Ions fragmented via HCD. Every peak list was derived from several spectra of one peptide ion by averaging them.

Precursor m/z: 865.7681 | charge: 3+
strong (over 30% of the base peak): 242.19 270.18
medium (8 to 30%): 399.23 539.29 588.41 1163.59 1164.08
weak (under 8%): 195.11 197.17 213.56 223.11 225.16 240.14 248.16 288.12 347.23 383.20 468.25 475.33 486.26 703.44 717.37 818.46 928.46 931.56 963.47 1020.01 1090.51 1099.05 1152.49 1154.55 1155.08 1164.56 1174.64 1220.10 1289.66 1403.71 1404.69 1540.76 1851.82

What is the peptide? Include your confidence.
1. (+57.02)-VLESAIANAEHNDGADIDDLKVTK (99%)

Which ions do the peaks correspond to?
- y2 +TK, 248.16
- y3 +V, 347.23
- y4 +K, 475.33
- y5 +L, 588.41
- y6 +D, 703.44
- y7 +D, 818.46
- y8 +I, 931.56
- y11 +GAD, 1174.64
- y12 +D, 1289.66
- y13 +N, 1403.71
- y14 +H, 1540.76
- y18^2, 963.47
- y19^2 +I, 1020.01
- y21^2 +SA, 1099.05
- y22^2 +E, 1163.59
- y23^2 +L, 1220.10
- b2 +(+57.02)-VL, 270.18
- b3 +E, 399.23
- b4 +S, 486.26
- y22-H2O^2, 1154.55
- y22-NH3^2, 1155.08
- b4-H2O, 468.25
- b5-H2O, 539.29
- a2, 242.19
- int ESA, 288.12
- y22^2+i, 1164.08
- y22^2+2i, 1164.56

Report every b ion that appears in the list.
b2, b3 and b4.

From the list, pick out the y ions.
y2, y3, y4, y5, y6, y7, y8, y11, y12, y13, y14, y18, y19, y21, y22 and y23.

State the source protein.
Large ribosomal subunit protein uL22 (rplV, P61175), residues 50 to 73.

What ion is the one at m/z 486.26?
Peak m/z 486.26 -> b4: the first 4 residues (VLES), charge 1+.